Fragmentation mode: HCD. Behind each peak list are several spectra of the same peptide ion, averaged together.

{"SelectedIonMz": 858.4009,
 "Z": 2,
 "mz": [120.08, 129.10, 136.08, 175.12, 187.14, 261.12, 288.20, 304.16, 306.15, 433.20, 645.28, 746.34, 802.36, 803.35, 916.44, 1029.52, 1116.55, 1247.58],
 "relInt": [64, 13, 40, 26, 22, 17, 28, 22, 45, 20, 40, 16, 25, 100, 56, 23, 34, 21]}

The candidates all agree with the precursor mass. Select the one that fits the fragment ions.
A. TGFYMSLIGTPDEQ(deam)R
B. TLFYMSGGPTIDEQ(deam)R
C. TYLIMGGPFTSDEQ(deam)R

A: TGFYMSLIGTPDEQ(deam)R.

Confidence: 0.99
Labelled peaks:
- 120.08: Imm-F
- 136.08: Imm-Y
- 175.12: y(1)
- 304.16: y(2)
- 306.15: b(3)
- 433.20: y(3)
- 645.28: y(5)
- 746.34: y(6)
- 803.35: y(7)
- 916.44: y(8)
- 1029.52: y(9)
- 1116.55: y(10)
- 1247.58: y(11)